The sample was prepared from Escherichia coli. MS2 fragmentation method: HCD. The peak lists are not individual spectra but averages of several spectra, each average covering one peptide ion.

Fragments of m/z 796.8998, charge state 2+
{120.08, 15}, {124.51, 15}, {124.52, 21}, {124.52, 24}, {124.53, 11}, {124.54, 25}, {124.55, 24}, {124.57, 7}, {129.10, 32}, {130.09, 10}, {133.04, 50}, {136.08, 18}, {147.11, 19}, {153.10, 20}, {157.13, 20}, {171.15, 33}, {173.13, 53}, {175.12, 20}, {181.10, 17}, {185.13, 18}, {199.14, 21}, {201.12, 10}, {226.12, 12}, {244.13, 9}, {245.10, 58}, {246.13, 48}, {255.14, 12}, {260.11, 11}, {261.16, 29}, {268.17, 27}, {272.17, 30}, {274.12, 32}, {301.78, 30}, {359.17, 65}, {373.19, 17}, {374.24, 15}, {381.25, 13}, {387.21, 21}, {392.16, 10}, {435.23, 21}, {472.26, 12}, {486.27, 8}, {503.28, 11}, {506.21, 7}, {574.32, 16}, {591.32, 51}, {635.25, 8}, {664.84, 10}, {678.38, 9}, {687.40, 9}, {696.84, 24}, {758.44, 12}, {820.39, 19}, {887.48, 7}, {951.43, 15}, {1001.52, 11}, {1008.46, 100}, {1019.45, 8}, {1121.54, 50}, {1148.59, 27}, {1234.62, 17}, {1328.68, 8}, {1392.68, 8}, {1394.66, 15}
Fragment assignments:
* 133.04 = immonium C(cam)
* 136.08 = immonium Y
* 171.15 = a2+
* 175.12 = y1+
* 199.14 = b2+
* 255.14 = y2-NH3+
* 272.17 = y2+
* 359.17 = b3+
* 373.19 = internal VC(cam)L
* 387.21 = internal C(cam)LL
* 435.23 = y3+
* 472.26 = b4+
* 486.27 = internal VC(cam)LL
* 591.32 = y5+
* 820.39 = y7+
* 951.43 = y8+
* 1008.46 = y9+
* 1121.54 = y10+
* 1234.62 = y11+
* 1394.66 = y12+
Possible sequences:
  VVC(cam)LLGMNDGVYPR, probability 0.99
Formula: C69H113N19O20S2 | Calculated mass: 1591.7851 Da | Explained intensity: 42% | Cleavages seen: 10 of 13 | Protein: RecBCD enzyme subunit RecC (recC, P07648) | Residues: 674-687 | Order not fixed by the main ion series: N8-D9, G10-V11